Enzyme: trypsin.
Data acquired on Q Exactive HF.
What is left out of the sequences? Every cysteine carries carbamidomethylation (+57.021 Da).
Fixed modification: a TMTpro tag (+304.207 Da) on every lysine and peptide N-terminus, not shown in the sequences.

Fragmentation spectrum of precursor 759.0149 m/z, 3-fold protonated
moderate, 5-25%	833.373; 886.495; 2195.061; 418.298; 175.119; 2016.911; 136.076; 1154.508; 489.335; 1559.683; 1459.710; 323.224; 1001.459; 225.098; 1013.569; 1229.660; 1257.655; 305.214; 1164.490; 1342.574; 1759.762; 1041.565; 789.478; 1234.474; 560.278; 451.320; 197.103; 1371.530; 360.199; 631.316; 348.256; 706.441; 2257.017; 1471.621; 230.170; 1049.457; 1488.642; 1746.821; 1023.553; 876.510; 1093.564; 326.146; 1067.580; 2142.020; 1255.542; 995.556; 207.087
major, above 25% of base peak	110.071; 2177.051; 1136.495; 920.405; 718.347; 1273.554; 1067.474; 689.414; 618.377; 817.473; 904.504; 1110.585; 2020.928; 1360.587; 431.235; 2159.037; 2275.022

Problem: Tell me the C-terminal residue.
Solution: R (arginine).

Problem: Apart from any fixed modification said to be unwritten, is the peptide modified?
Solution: The answer is yes: phosphorylation on S8.

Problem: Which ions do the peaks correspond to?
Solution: H immonium at 110.071, y1 at 175.119, SH-CO internal at 197.103, SH-H2O internal at 207.087, SH internal at 225.098, whole tag at 305.214, y3 at 360.199, b1 at 418.298, y4 at 431.235, b2 at 489.335, y5 at 560.278, b3 at 618.377, y6 at 631.316, b4 at 689.414, y7 at 718.347, a5 at 789.478, b5 at 817.473, y8 at 833.373, a6 at 876.510, b6-H2O at 886.495, b6 at 904.504, y9 at 920.405, a7 at 1013.569, b7-H2O at 1023.553, b7 at 1041.565, y10-H2O at 1049.457, y10 at 1067.474, b8-H3PO4 at 1110.585, y11-H3PO4 at 1136.495, y11 at 1234.474, b9-H3PO4 at 1257.655, y12-H3PO4 at 1273.554, y13-H3PO4 at 1360.587, y12 at 1371.530, b11-H3PO4 at 1459.710, y14-H3PO4 at 1488.642, y15-H3PO4 at 1559.683, b14-H3PO4 at 1746.821, y17-H3PO4 at 1759.762, precursor at 2275.022

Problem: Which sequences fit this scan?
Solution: LAEAQSHS[Phospho]FSDSAEAGQR
Probability correct: 99%
Next best: none

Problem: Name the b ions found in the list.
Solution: b1, b2, b3, b4, b5, b6 and b7.

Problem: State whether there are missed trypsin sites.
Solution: No missed cleavages.